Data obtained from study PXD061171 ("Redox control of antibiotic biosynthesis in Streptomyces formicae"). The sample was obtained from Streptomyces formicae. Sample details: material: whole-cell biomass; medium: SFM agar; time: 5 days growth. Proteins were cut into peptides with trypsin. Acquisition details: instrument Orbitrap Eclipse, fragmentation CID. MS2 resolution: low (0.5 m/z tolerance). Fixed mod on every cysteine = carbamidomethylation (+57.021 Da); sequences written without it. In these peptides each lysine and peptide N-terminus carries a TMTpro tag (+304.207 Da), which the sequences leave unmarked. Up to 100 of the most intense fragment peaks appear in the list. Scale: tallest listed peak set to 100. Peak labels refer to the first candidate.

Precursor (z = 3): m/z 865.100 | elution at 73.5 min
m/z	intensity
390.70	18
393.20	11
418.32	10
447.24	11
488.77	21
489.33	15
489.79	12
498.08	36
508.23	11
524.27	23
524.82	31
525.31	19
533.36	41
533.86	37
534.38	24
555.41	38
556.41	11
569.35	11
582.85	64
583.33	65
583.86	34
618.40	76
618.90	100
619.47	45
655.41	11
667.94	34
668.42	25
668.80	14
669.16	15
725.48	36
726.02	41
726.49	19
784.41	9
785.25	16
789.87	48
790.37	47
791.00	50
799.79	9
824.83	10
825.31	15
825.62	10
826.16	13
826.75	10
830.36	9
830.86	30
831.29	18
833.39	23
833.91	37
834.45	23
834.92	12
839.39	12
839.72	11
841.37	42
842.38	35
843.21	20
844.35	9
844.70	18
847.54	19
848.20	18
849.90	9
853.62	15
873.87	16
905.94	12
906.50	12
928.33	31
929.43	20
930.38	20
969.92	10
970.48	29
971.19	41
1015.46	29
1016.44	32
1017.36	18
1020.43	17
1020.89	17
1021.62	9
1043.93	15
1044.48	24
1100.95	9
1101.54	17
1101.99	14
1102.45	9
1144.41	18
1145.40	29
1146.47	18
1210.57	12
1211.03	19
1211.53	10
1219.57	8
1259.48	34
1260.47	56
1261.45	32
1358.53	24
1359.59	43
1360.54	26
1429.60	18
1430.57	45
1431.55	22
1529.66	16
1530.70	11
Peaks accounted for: 390.70 is b4++ | 393.20 is y3 | 418.32 is b1 | 498.08 is b6++ | 508.23 is y4 | 533.36 is b7++ | 555.41 is b2 | 556.41 is b2 isotope | 582.85 is b8++ | 618.40 is b9++ | 655.41 is y5 | 667.94 is b10++ | 725.48 is b11++ | 784.41 is y6 | 789.87 is b12++ | 833.91 is b13++ | 841.37 is y7 | 928.33 is y8 | 929.43 is y8 isotope | 1015.46 is y9 | 1043.93 is b17++ | 1144.41 is y10 | 1259.48 is y11 | 1358.53 is y12 | 1429.60 is y13
Best candidate: LHPQLTAVAVDESSGEFDSMR
Estimated confidence: 0.99
Competing matches: n/a
Calculated mass: 2592.2815 Da